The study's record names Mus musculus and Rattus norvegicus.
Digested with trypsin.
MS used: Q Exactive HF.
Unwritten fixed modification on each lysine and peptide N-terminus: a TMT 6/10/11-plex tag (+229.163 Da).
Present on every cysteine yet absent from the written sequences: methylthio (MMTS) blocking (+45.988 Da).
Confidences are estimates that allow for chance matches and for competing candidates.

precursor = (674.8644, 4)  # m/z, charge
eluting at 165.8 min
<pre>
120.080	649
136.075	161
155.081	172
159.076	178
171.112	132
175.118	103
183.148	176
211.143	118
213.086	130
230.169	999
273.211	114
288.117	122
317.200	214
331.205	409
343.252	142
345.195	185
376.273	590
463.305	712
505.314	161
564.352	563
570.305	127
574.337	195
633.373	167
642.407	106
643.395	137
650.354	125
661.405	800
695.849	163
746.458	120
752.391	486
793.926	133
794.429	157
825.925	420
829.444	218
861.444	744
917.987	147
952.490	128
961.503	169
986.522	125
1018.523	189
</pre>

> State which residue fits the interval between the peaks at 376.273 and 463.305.
The gap is 87.032, which matches serine (S), residue mass 87.032.

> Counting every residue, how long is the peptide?
It has 20 residues.

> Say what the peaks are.
y1 +K = 376.273, y2 +S = 463.305, y3 +T = 564.352, y4 +P = 661.405, y4^2 = 331.205, b1 +D = 345.195, b10^2 = 695.849, b11^2 +I = 752.391, b12^2 +F = 825.925, b13^2 +A = 861.444, b14^2 +L = 917.987, b15^2 +S = 961.503, b16^2 +N = 1018.523, y4-H2O = 643.395, b4-CH4SO = 570.305, b15-H2O^2 = 952.490, a1 = 317.200, internal-PI-CO = 183.148, internal-PI = 211.143, F immonium = 120.080, whole tag = 230.169

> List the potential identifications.
DM[+15.9949]AAFNERPIIFALSNPTSK
Confidence in the match: 99%